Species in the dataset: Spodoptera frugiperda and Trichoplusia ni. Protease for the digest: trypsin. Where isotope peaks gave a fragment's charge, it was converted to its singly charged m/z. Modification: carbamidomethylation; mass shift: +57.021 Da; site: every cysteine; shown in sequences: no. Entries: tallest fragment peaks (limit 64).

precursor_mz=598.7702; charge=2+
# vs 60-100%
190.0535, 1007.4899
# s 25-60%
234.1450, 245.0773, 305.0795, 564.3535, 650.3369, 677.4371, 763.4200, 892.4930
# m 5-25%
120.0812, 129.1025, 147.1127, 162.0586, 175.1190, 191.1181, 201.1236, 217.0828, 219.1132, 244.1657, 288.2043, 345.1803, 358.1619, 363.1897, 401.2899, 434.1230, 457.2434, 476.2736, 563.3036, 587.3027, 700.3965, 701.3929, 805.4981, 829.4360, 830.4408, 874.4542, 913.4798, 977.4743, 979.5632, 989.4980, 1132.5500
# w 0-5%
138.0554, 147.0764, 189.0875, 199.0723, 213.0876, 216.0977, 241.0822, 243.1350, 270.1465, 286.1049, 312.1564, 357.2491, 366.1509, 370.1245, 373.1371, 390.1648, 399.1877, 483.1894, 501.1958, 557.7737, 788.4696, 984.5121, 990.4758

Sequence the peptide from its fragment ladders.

Precursor neutral mass is 1195.526 Da (m/z 598.7702, charge state 2+).

With water plus a proton (19.018) as the starting point, the y ladder from the C-terminus reads:
y1 147.1127: +128.0949 = K
y2 234.1450: +87.0323 = S
y3 363.1897: +129.0447 = E
y4 476.2736: +113.0839 = L/I
y5 563.3036: +87.0300 = S
y6 650.3369: +87.0333 = S
y7 763.4200: +113.0831 = L/I
y9 1007.4899: +244.0699 = a gap (could be D + E, or M(+15.99) + P, in either order)
Step from the last y ion to MH+: 189.04 = M(+15.99) with the terminal +42.01

Reading from the N-terminal end, the b series starts at a proton (1.007):
b1 190.0535: +189.0462 = M(+15.99) with the terminal +42.01
b2 305.0795: +115.0260 = D
b3 434.1230: +129.0435 = E

Matched peptide: [Acetyl]-M[Oxidation]DELSSLESK. Calculated mass: 1195.528 Da. Caveat: nothing in these steps tells L from I.

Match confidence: 99%
Annotated peaks: 129.10 y1-H2O, 147.11 y1, 162.06 a1, 189.09 int ES-CO, 190.05 b1, 199.07 int ES-H2O, 201.12 int LS, 217.08 int ES, 234.15 y2, 241.08 b2-CH4SO, 243.14 int EL, 245.08 int DE, 305.08 b2, 345.18 y3-H2O, 358.16 int DEL, 363.19 y3, 370.12 b3-CH4SO, 434.12 b3, 476.27 y4, 563.30 y5, 650.34 y6, 763.42 y7, 874.45 y8-H2O, 1007.49 y9